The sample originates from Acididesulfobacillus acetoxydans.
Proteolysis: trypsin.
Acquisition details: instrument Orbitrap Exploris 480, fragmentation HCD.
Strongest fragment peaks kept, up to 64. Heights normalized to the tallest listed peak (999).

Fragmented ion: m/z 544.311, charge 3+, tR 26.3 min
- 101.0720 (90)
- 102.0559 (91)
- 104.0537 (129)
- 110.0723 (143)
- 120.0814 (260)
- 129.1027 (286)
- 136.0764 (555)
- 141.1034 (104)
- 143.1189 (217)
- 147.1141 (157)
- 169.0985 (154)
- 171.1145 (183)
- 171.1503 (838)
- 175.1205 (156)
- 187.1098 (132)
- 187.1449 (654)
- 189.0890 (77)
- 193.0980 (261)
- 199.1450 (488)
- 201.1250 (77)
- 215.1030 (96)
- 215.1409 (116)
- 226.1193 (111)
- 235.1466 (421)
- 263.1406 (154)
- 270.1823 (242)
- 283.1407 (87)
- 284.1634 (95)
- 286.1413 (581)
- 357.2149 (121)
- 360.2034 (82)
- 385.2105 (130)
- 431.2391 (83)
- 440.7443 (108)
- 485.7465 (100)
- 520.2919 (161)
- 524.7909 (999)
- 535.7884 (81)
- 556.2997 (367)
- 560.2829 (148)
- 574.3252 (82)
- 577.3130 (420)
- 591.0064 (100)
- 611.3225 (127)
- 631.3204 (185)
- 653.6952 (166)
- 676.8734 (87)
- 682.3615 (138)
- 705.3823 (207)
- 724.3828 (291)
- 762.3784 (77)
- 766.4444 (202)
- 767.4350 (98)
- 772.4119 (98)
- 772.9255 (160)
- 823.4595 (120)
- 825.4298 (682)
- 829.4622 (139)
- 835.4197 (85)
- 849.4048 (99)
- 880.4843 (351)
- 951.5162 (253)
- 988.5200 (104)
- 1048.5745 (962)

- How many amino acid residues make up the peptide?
  Residue count: 16.

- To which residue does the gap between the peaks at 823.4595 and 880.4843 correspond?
  Observed 57.0248, residue mass 57.0215, matched to glycine (G).

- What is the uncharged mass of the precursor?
  (m/z − 1.00728) × 3 = 1629.911 Da.

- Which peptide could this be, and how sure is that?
  VVAVDVPAGGPLPHFR (confident)

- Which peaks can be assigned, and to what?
  m/z 110.0723: Imm-H
m/z 120.0814: Imm-F
m/z 171.1503: a2
m/z 175.1205: y1
m/z 199.1450: b2
m/z 226.1193: int. PAG
m/z 270.1823: b3
m/z 283.1407: int. PAGG
m/z 286.1413: int. AVD
m/z 385.2105: int. VAVD
m/z 440.7443: y8++
m/z 524.7909: y10++
m/z 556.2997: y4
m/z 574.3252: y11++
m/z 766.4444: y6
m/z 823.4595: y7
m/z 880.4843: y8
m/z 951.5162: y9
m/z 1048.5745: y10
Likely co-fragmented peptide: VYTFGPTFR, 2+, precursor 544.29. Ions: b2 263.1406, y4 520.2919, y5 577.3130, y6 724.3828, y7 825.4298